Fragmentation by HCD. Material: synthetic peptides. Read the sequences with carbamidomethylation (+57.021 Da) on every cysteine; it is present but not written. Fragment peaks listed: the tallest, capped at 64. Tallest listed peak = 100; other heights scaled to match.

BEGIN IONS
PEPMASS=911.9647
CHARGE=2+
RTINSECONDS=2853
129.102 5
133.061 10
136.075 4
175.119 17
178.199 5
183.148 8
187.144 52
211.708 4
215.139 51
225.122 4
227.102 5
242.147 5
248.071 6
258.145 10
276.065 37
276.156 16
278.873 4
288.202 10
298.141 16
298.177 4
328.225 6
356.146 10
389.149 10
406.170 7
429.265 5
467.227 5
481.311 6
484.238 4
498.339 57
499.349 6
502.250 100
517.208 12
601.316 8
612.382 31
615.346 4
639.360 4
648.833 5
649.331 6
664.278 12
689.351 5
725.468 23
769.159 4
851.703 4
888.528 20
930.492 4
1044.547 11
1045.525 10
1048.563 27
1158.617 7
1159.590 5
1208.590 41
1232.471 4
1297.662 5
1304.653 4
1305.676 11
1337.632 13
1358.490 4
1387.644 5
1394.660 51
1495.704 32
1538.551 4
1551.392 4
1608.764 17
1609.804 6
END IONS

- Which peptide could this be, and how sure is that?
  TILTGECCYLNPLLR, confident, 99%

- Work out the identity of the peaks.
  136.075 immonium Y; 175.119 y_1; 187.144 a_2; 215.139 b_2; 288.202 y_2; 328.225 b_3; 429.265 b_4; 481.311 y_4-NH3; 498.339 y_4; 612.382 y_5; 725.468 y_6; 888.528 y_7; 1048.563 y_8; 1208.590 y_9; 1337.632 y_10; 1394.660 y_11; 1495.704 y_12
Apparently also in the isolation window: DCLQFIDQLSVPEEK [z=2] - 276.065 b_2; 276.156 y_2; 389.149 b_3; 502.250 y_4; 517.208 b_4; 601.316 y_5; 664.278 b_5